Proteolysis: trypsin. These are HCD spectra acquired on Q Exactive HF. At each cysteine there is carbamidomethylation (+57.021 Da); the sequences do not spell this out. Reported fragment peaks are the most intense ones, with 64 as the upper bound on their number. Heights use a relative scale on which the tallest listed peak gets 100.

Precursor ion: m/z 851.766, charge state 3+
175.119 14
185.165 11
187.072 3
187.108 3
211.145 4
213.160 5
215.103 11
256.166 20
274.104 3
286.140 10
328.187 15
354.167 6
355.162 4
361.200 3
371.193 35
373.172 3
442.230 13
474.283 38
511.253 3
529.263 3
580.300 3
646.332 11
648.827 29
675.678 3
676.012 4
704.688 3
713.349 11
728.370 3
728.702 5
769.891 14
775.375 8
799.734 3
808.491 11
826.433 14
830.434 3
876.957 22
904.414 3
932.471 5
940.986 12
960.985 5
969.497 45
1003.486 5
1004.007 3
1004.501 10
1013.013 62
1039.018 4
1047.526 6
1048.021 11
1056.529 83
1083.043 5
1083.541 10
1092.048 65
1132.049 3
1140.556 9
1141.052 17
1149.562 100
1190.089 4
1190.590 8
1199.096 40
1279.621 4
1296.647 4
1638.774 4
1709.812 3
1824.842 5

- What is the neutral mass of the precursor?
  M = (m/z − 1.00728) × 3 = 2552.276 Da.

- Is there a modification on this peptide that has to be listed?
  Affirmative: carbamylation on the N-terminus.

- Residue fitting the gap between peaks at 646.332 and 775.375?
  Peak-to-peak difference 129.043; matches glutamate (E), residue mass 129.043.

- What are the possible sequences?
  (+43.01)-IVDASSGQTLLEHRVEEGDIWR, probable, 90%

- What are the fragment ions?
  y1 (175.119); int(DA) (187.072); int(VD-CO) (187.108); int(VD) (215.103); b2 (256.166); int(DAS) (274.104); int(VDA) (286.140); y2 (361.200); b3 (371.193); int(VDAS) (373.172); b4 (442.230); y3 (474.283); b5-H2O (511.253); b5 (529.263); y9^2 (580.300); y5 (646.332); y10^2 (648.827); y11^2 (713.349); y19^3 (728.370); y19^3 M+1 (728.702); y12^2 (769.891); y6 (775.375); y21^3 (799.734); y13^2 (826.433); y14^2 (876.957); y7 (904.414); y15-NH3^2 (932.471); y15^2 (940.986); y16-NH3^2 (960.985); y16^2 (969.497); y8 (1003.486); y17-H2O^2 (1004.007); y17-NH3^2 (1004.501); y17^2 (1013.013); y18-H2O^2 (1047.526); y18-NH3^2 (1048.021); y18^2 (1056.529); y19-H2O^2 (1083.043); y19-NH3^2 (1083.541); y19^2 (1092.048); y20-H2O^2 (1140.556); y20-NH3^2 (1141.052); y20^2 (1149.562); b21^2 (1190.089); y21-NH3^2 (1190.590); y21^2 (1199.096); y10-NH3 (1279.621); y10 (1296.647)